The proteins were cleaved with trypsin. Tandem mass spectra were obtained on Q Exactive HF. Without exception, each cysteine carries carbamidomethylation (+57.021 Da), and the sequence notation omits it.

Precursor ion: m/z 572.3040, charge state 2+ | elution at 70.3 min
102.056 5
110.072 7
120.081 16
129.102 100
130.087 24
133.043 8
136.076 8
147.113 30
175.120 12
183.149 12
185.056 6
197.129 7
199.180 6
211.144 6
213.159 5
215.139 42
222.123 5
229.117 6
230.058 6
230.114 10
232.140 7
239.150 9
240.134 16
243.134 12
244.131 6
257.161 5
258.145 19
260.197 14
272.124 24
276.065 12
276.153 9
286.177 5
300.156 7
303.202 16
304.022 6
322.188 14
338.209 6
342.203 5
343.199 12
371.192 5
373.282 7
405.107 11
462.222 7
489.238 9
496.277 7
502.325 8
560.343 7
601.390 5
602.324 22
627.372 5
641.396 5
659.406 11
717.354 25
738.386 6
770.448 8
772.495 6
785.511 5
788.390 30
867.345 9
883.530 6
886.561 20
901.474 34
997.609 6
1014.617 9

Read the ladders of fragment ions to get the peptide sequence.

Since the precursor at m/z 572.3040 has charge 2+, its neutral mass is 1142.593 Da.

From the C-terminus, the y series, with water plus one proton (19.018) as its origin:
y1 175.120: +156.102 = R
y2 232.140: +57.020 = G
y4 489.238: +257.098 = a gap, perhaps A + W, or C(+57.02) + P, or E + Q
y5 602.324: +113.086 = L/I
y6 717.354: +115.030 = D
y7 788.390: +71.036 = A
y8 901.474: +113.084 = L/I
MH+ - last y ion: 242.13 = a gap, perhaps E + L/I, or K + N

Reading, N- to C-terminus: {242.13}LADL{257.098}GR (unresolved stretches are given as masses). Read L as L or I.

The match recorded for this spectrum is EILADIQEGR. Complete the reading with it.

The gap of 242.13 is EI, calculated 242.127.
The gap of 257.098 is QE, calculated 257.101.
Whole peptide: calculated 1142.593 Da, measured 1142.593.

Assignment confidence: near certain, 99%
Fragment annotation: 102.056 = a1, 175.120 = y1, 215.139 = a2, 232.140 = y2, 243.134 = b2, 300.156 = int(LAD), 338.209 = b3-H2O, 371.192 = int(IQE), 489.238 = y4, 602.324 = y5, 717.354 = y6, 788.390 = y7, 901.474 = y8